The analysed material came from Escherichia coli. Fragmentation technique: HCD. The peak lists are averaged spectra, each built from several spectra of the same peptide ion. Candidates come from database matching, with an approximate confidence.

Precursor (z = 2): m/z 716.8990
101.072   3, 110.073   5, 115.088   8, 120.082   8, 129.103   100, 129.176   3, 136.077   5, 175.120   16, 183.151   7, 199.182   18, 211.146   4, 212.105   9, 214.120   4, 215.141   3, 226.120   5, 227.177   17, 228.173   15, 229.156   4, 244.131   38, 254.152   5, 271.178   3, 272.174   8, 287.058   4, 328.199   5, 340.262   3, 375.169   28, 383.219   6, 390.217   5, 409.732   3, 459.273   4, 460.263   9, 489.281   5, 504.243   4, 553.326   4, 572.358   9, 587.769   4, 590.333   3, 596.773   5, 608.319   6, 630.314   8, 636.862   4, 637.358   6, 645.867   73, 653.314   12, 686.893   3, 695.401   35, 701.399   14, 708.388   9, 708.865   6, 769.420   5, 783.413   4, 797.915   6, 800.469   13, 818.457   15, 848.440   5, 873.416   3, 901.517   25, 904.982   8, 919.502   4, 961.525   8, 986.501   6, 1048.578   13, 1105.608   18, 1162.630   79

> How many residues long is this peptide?
Length: 13 residues.

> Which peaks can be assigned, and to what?
1162.630 y11+ | 645.867 y12++ | 901.517 y8+ | 1105.608 y10+ | 175.120 y1+ | 701.399 y6+ | 800.469 y7+ | 1048.578 y9+ | 708.388 prec-NH3++ | 572.358 y5+ | 120.082 F immonium | 115.088 a1+ | 637.358 y12-NH3++ | 254.152 b2-NH3+ | 390.217 int. KGGF | 328.199 b3+ | 636.862 y12-H2O++ | 459.273 y4+ | 271.178 b2+

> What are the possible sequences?
(carb)-VKGGFTVELNGIR (0.95)

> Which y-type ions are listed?
y1, y4, y5, y6, y7, y8, y9, y10, y11 and y12.

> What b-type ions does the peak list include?
b2 and b3.